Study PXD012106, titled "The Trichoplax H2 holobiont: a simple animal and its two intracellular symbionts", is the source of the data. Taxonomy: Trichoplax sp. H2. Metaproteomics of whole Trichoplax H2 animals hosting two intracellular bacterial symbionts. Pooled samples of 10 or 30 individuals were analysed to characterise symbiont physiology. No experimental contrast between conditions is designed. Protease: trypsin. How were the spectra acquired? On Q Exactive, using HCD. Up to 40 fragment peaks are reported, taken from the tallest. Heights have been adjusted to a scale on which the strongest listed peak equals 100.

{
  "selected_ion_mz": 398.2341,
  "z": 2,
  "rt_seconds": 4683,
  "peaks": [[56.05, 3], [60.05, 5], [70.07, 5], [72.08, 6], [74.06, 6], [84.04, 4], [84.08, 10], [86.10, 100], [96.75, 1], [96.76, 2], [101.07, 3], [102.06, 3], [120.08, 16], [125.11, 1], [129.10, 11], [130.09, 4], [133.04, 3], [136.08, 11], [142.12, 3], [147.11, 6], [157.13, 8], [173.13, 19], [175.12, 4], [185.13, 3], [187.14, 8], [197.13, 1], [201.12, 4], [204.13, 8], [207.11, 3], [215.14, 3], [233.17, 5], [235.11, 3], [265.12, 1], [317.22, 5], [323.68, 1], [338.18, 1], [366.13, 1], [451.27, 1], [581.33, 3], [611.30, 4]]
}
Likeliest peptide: LTTYLGK (90%)
Molecular formula: C37H62N8O11
Theoretical neutral mass: 794.4538 Da
Precursor mass error: -0.2 ppm
Bond coverage: 4 of 6
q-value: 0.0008
Protein: Arrestin C-terminal-like domain-containing protein (TRIADDRAFT_64255, B3S7M0)
Residues: 35-41
Precursor neutral mass: 794.454 Da
Residues the ladder does not order: L1-T2, T3-Y4
Annotation: y1 147.11; y2 204.13; y3 317.22; y5 581.33; b2 215.14; y1-H2O 129.10; y1-NH3 130.09; b2-H2O 197.13; a2 187.14; internal-TY 265.12; imm. T 74.06; imm. K-NH3 84.08; imm. L/I 86.10; imm. Y 136.08